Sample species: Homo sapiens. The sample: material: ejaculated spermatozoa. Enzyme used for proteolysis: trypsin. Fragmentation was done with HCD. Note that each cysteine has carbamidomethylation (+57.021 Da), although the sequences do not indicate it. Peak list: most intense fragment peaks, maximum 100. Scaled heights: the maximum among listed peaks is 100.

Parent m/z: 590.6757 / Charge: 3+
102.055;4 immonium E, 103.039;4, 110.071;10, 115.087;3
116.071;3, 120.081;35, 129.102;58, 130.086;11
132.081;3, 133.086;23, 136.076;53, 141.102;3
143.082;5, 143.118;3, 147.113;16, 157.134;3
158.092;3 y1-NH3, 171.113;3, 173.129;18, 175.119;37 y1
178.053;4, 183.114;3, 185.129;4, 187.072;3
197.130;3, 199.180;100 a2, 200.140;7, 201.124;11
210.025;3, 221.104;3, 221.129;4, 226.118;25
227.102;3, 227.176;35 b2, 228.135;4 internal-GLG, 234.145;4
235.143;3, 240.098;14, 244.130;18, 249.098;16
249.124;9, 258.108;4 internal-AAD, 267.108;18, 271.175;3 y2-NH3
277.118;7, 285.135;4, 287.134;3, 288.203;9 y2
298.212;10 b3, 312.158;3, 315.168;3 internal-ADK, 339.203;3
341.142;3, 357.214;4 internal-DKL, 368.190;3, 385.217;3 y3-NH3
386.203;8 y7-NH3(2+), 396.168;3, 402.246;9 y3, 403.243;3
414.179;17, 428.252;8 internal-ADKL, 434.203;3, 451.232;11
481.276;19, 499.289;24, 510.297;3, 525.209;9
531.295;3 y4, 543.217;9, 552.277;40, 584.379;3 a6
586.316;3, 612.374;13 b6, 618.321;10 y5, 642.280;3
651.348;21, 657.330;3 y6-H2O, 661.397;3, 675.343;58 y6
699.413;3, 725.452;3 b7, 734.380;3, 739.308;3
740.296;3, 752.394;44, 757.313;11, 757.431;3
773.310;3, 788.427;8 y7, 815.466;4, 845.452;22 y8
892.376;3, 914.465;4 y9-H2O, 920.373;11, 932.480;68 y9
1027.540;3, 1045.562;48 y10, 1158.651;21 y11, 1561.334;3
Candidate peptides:
1) LIAADKLISGLGSENIR: firm, 99%
Intensity explained: 42%
Organism: Homo sapiens
Observed mass: 1769.005 Da
Order not shown by the fragments: A4-K6